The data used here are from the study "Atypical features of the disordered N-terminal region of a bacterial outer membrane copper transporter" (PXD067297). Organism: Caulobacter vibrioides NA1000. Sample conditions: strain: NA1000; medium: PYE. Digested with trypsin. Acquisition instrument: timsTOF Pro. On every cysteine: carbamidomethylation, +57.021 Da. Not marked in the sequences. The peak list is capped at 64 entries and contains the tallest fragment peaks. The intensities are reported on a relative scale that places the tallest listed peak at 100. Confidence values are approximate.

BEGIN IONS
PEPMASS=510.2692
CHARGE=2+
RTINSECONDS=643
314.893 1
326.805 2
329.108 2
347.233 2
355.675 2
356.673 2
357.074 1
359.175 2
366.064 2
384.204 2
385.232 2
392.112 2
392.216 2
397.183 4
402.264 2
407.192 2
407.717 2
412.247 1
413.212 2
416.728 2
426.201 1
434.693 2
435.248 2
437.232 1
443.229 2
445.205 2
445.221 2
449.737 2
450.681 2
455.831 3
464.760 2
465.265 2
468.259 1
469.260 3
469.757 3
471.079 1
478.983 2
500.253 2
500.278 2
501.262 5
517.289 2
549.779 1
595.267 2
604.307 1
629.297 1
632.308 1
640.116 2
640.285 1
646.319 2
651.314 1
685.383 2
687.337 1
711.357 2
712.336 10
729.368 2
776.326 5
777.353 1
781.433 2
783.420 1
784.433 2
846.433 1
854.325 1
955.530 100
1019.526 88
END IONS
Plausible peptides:
1. LLM(+15.99)EDARR (confidence 90%)
Chemical formula: C41H74N14O14S
Precursor error: +0.9 ppm
Share of listed intensity explained: 37%
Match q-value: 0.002
Organism: Caulobacter vibrioides
Precursor neutral mass: 1018.524 Da
Stretches of unproven order: A6-R8
Annotation: y(3) at 402.264, y(4) at 517.289, y(5) at 646.319, y(6)^2 at 397.183, y(3)-NH3 at 385.232, y(4)-NH3 at 500.253, y(5)-NH3 at 629.297, y(6)-CH4SO at 729.368, y(6)-NH3 at 776.326, y(7)-NH3^2 at 445.221, precursor-H2O^2 at 501.262, precursor at 1019.526